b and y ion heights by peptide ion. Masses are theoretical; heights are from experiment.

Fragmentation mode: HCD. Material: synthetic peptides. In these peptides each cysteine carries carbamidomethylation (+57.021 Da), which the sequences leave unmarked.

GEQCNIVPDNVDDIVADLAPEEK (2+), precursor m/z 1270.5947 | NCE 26
147.1128 1 [y1]
187.0713 1 [b2]
276.1554 5 [y2]
315.1299 3 [b3]
405.1980 1 [y3]
475.1606 6 [b4]
502.2508 70 [y4]
573.2878 23 [y5]
589.2035 7 [b5]
686.3719 12 [y6]
702.2875 42 [b6]
801.3560 66 [b7]
870.4203 1 [y16²⁺]
872.4360 17 [y8]
898.4088 1 [b8]
919.9545 2 [y17²⁺]
971.5044 11 [y9]
1013.4357 1 [b9]
1084.5885 4 [y10]
1127.4786 2 [b10]
1199.6154 4 [y11]
1226.5470 3 [b11]
1314.6423 8 [y12]
1413.7108 3 [y13]
1456.6010 1 [b13]
1527.7537 5 [y14]
1569.6849 3 [b14]
1642.7806 1 [y15]
1668.7534 3 [b15]
1739.8334 100 [y16]
1838.9019 17 [y17]
1951.9858 1 [y18]

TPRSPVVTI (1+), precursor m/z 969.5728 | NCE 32
355.2088 100 [b3]
442.2408 78 [b4]
528.3392 54 [y5]
615.3712 52 [y6]
771.4723 62 [y7]
868.5251 53 [y8]

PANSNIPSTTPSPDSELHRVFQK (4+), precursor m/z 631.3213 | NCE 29
147.1128 2 [y1]
169.0972 6 [b2]
283.1401 7 [b3]
370.1721 5 [b4]
407.7378 1 [y6²⁺]
422.2398 2 [y3]
452.5737 5 [y11³⁺]
484.2150 32 [b5]
513.9353 25 [y13³⁺]
547.6179 4 [y14³⁺]
572.3171 5 [y9²⁺]
597.2991 42 [b6]
629.8306 2 [y10²⁺]
642.6620 21 [y17³⁺]
678.3569 29 [y11²⁺]
694.3519 4 [b7]
721.8730 10 [y12²⁺]
770.3994 100 [y13²⁺]
781.3839 5 [b8]
820.9232 12 [y14²⁺]
871.4470 8 [y15²⁺]
882.4316 4 [b9]
914.9630 9 [y16²⁺]
963.4894 17 [y17²⁺]
983.4792 2 [b10]
1355.7067 2 [y11]

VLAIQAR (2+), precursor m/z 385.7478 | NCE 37
175.1190 27 [y1]
213.1598 19 [b2]
246.1561 7 [y2]
284.1969 2 [b3]
374.2146 16 [y3]
487.2987 24 [y4]
558.3358 100 [y5]
671.4199 25 [y6]

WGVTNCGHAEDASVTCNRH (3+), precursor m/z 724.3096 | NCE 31
156.0768 11 [y1]
244.1080 77 [b2]
293.6294 5 [y4²⁺]
343.1765 11 [b3]
344.1532 26 [y5²⁺]
393.6874 8 [y6²⁺]
426.2208 11 [y3]
437.2034 7 [y7²⁺]
472.7220 8 [y8²⁺]
558.2671 5 [b5]
586.2515 30 [y4]
630.2753 9 [y11²⁺]
687.2991 100 [y5]
698.8047 12 [y12²⁺]
727.3155 17 [y13²⁺]
786.3676 30 [y6]
807.3308 22 [y14²⁺]
864.3523 27 [y15²⁺]
873.3995 32 [y7]
914.8761 81 [y16²⁺]
930.3754 16 [b17²⁺]
944.4366 28 [y8]
964.4103 25 [y17²⁺]
992.9211 70 [y18²⁺]
1059.4636 16 [y9]
1112.4578 5 [b10]
1188.5062 20 [y10]
1259.5433 25 [y11]
1298.5219 4 [b12]

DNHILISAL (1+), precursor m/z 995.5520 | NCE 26
367.1360 59 [b3]
480.2201 68 [b4]
593.3042 100 [b5]
706.3882 83 [b6]
793.4203 22 [b7]
864.4574 21 [b8]

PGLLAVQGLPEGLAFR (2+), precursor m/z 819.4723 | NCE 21
155.0815 5 [b2]
175.1190 7 [y1]
268.1656 19 [b3]
322.1874 7 [y2]
381.2496 25 [b4]
393.2245 10 [y3]
452.2867 45 [b5]
551.3552 54 [b6]
563.3300 11 [y5]
679.4138 46 [b7]
736.4352 15 [b8]
789.4254 100 [y7]
849.5193 66 [b9]
902.5094 13 [y8]
959.5309 70 [y9]
1075.6146 4 [b11]
1087.5895 55 [y10]
1186.6578 30 [y11]
1245.7201 4 [b13]
1257.6949 23 [y12]
1370.7791 6 [y13]

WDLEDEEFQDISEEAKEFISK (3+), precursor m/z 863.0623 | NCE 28
147.1128 15 [y1]
234.1448 45 [y2]
302.1135 100 [b2]
415.1976 29 [b3]
494.2973 14 [y4]
544.2402 11 [b4]
623.3399 11 [y5]
640.8403 16 [y11²⁺]
698.3538 17 [y12²⁺]
762.3831 32 [y13²⁺]
835.9172 74 [y14²⁺]
900.4385 47 [y15²⁺]
951.5146 13 [y8]
964.9598 46 [y16²⁺]
1022.4733 86 [y17²⁺]
1080.5571 11 [y9]
1086.9946 84 [y18²⁺]
1143.5366 97 [y19²⁺]
1167.5892 44 [y10]
1201.0500 72 [y20²⁺]
1280.6732 12 [y11]

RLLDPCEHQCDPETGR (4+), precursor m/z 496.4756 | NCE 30
175.1190 12 [y1]
232.1404 11 [y2]
270.1924 9 [b2]
280.1454 35 [y5²⁺]
333.1881 58 [y3]
383.2765 16 [b3]
462.2307 26 [y4]
498.3035 100 [b4]
559.2834 66 [y5]
575.2771 20 [b9²⁺]
595.3562 4 [b5]
655.2924 11 [b10²⁺]
694.7695 5 [y11²⁺]
712.8059 77 [b11²⁺]
743.2959 3 [y12²⁺]
884.4294 3 [b7]
1021.4884 8 [b8]

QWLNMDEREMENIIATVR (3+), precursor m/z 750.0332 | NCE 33
175.1190 19 [y1]
274.1874 1 [y2]
315.1452 11 [b2]
375.2350 6 [y3]
428.2292 5 [b3]
446.2722 31 [y4]
559.3562 44 [y5]
666.3586 14 [y11²⁺]
672.4403 8 [y6]
730.8799 91 [y12²⁺]
786.4832 17 [y7]
788.3934 31 [y13²⁺]
853.9136 31 [y14²⁺]
901.9136 3 [b14²⁺]
910.9351 83 [y15²⁺]
915.5258 9 [y8]
967.4772 100 [y16²⁺]
1046.5663 3 [y9]
1060.5168 11 [y17²⁺]
1175.6089 4 [y10]